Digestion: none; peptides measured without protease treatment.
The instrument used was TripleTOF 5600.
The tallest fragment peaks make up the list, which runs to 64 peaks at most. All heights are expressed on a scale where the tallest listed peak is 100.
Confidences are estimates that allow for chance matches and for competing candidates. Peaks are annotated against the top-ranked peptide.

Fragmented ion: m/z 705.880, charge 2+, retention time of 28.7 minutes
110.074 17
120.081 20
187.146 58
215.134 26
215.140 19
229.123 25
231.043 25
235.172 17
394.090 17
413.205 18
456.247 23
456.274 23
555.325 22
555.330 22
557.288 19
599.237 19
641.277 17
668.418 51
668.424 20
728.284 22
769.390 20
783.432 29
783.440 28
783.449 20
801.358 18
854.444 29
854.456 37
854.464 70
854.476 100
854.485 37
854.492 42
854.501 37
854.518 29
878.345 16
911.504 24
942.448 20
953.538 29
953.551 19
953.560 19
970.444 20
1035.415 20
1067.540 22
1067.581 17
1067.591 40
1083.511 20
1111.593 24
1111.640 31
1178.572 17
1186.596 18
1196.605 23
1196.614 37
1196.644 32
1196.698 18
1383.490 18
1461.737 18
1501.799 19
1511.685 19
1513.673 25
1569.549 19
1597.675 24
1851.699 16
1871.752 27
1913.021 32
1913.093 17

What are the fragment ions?
854.476 is y8 | 187.146 is a2 | 668.418 is y6 | 1196.614 is y11 | 783.432 is y7 | 953.538 is y9 | 1111.593 is b10 | 456.247 is y4 | 555.325 is y5 | 557.288 is b5 | 215.140 is b2 | 1067.581 is y10 | 1178.572 is y11-H2O

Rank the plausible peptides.
TLENVADLVRPSP (prob. 0.99)

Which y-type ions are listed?
y4, y5, y6, y7, y8, y9, y10 and y11.

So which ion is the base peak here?
The peak at m/z 854.476 is assigned to y8, which represents the last 8 residues (ADLVRPSP), charge 1+.